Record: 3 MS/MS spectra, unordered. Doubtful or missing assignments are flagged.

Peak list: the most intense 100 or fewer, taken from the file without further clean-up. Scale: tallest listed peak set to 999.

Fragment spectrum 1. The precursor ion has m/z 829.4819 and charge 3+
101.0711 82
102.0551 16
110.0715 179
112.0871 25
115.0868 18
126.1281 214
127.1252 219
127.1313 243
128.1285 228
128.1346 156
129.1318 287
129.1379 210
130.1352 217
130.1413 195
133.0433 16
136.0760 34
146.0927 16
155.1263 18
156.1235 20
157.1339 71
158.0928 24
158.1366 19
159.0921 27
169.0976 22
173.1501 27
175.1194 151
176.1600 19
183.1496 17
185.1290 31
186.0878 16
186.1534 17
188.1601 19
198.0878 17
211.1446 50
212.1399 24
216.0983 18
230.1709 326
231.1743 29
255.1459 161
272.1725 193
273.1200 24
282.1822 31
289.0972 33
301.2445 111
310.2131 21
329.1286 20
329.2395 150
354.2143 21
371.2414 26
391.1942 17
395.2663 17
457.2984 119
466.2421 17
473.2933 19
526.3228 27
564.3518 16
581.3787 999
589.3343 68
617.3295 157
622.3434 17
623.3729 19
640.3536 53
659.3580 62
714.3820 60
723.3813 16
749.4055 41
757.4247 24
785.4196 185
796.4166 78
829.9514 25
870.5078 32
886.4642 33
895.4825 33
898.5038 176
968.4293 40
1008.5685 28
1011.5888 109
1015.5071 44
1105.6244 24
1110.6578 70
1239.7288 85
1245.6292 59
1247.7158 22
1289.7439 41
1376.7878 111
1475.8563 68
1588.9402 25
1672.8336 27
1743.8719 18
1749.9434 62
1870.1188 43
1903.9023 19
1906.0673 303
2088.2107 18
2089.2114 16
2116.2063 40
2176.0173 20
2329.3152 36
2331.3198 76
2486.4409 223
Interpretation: [TMT6plex]-VQC[Carbamidomethyl]PALIVHGEK[TMT6plex]DPLVPR
Confidence in the match: 0.99
Calculated monoisotopic mass: 2485.4245 Da
Precursor mass error: -0.2 ppm
Bond coverage: 13 of 17
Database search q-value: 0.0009
Residues whose order the peaks leave open: G10-D13, P14-L15
Peak labels:
m/z 581.38: y(5)
m/z 230.17: tag ion
m/z 1906.07: b(13)
m/z 129.13: tag reporter
m/z 127.13: tag reporter
m/z 128.13: tag reporter
m/z 2486.44: p
m/z 127.13: tag reporter
m/z 130.14: tag reporter
m/z 126.13: tag reporter
m/z 129.14: tag reporter
m/z 130.14: tag reporter
m/z 272.17: y(2)
m/z 785.42: b(5)
m/z 110.07: immonium H
m/z 898.50: b(6)
m/z 255.15: y(2)-NH3
m/z 617.33: b(3)
m/z 128.13: tag reporter
m/z 175.12: y(1)
m/z 329.24: b(1)
m/z 457.30: b(2)
m/z 1376.79: y(10)
m/z 301.24: a(1)
m/z 1011.59: b(7)
m/z 1239.73: y(9)
m/z 101.07: immonium Q
m/z 157.13: AL-CO internal
m/z 1110.66: b(8)
m/z 1475.86: y(11)
m/z 589.33: a(3)
m/z 659.36: GEK[TMT6plex]D internal
m/z 714.38: b(4)
m/z 211.14: PL internal
m/z 1870.12: y(15)
m/z 2116.21: b(15)
m/z 289.10: QC[Carbamidomethyl] internal
m/z 870.51: a(6)
m/z 185.13: AL internal
m/z 282.18: PAL internal
m/z 231.17: tag ion M+1
m/z 371.24: y(3)
m/z 112.09: immonium R-NH3
m/z 1588.94: y(12)
m/z 158.09: y(1)-NH3
m/z 757.42: a(5)
m/z 169.10: PA internal
m/z 1247.72: b(9)
m/z 310.21: PLV internal
m/z 354.21: y(3)-NH3
m/z 329.13: C[Carbamidomethyl]PA internal
m/z 473.29: K[TMT6plex]D internal
m/z 158.14: AL-CO internal M+1
m/z 2088.21: a(15)
m/z 395.27: PALI internal
m/z 183.15: PL-CO internal
m/z 133.04: immonium C(cam)
m/z 564.35: y(5)-NH3
m/z 2089.21: a(15) M+1
m/z 102.06: immonium E

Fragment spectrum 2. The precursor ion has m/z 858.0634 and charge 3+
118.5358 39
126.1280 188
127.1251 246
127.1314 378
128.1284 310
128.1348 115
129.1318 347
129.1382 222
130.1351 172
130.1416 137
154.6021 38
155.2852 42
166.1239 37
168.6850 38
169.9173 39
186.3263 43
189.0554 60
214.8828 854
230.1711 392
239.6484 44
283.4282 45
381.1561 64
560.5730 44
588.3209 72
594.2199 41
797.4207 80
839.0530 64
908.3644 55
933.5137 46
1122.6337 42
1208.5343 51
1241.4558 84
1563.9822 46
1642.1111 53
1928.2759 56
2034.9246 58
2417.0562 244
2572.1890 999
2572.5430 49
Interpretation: [TMT6plex]-VSGDMQK[TMT6plex]QGC[Carbamidomethyl]DC[Carbamidomethyl]EC[Carbamidomethyl]LGGGR
Confidence in the match: 0.60
Could also be: something else (0.40)
Peak labels:
m/z 2572.19: p
m/z 230.17: tag ion
m/z 127.13: tag reporter
m/z 129.13: tag reporter
m/z 128.13: tag reporter
m/z 127.13: tag reporter
m/z 129.14: tag reporter
m/z 126.13: tag reporter
m/z 130.14: tag reporter
m/z 130.14: tag reporter
m/z 128.13: tag reporter
m/z 588.32: b(4)
m/z 908.36: y(8)

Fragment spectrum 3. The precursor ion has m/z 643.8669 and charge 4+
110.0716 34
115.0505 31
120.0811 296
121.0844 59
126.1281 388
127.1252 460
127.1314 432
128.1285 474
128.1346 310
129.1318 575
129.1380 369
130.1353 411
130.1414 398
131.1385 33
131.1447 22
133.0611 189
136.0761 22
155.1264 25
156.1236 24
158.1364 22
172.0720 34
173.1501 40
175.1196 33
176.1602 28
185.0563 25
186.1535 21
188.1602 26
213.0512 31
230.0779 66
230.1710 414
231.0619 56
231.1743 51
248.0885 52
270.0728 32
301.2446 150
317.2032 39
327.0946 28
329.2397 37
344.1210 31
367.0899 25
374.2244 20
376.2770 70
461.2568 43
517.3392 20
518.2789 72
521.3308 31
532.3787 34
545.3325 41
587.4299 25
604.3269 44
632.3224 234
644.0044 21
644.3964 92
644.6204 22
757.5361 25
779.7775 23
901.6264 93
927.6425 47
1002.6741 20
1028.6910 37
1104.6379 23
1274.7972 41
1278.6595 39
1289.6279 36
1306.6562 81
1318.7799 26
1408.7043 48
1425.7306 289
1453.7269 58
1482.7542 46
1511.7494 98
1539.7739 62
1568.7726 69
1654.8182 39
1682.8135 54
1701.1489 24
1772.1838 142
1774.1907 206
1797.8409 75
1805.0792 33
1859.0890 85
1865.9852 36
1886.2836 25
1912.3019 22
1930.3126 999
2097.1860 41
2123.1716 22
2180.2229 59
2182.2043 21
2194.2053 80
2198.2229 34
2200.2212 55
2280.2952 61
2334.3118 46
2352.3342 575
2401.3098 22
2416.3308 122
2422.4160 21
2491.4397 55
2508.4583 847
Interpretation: [TMT6plex]-VM[Oxidation]YEK[TMT6plex]EAK[TMT6plex]QQEEK[TMT6plex]
Confidence in the match: 0.90
Calculated monoisotopic mass: 2571.4390 Da
Precursor mass error: -0.2 ppm
Bond coverage: 5 of 12
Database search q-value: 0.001
Residues whose order the peaks leave open: Y3-E4, K5-E6, A7-E12
Peak labels:
m/z 129.13: tag reporter
m/z 128.13: tag reporter
m/z 127.13: tag reporter
m/z 127.13: tag reporter
m/z 230.17: tag ion
m/z 130.14: tag reporter
m/z 130.14: tag reporter
m/z 126.13: tag reporter
m/z 129.14: tag reporter
m/z 128.13: tag reporter
m/z 301.24: a(1)
m/z 376.28: y(1)
m/z 2180.22: y(12)-CH4SO
m/z 231.17: tag ion M+1
m/z 2097.19: y(11)
m/z 329.24: b(1)
m/z 131.14: tag reporter
m/z 1805.08: y(9)
m/z 1318.78: y(7)
m/z 136.08: immonium Y
m/z 131.14: tag reporter

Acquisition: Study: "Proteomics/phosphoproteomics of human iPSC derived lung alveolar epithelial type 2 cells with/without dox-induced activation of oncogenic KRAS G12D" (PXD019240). The sample analysed here came from Homo sapiens. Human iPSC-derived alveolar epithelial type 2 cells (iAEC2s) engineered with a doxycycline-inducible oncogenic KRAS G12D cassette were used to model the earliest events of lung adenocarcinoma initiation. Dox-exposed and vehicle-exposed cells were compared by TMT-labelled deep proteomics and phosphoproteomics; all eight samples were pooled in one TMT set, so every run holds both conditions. Tryptic digestion, TMT 10-plex labelling of eight samples, pooling, basic reversed-phase HPLC into 12 fractions; each fraction analysed directly for proteome and after phosphopeptide enrichment; HCD on Q Exactive HF-X; MaxQuant/Andromeda peak lists. Protease for the digest: trypsin. Spectra were acquired on Q Exactive HF-X. Fragment m/z values are singly charged equivalents where a charge could be assigned, and as recorded otherwise.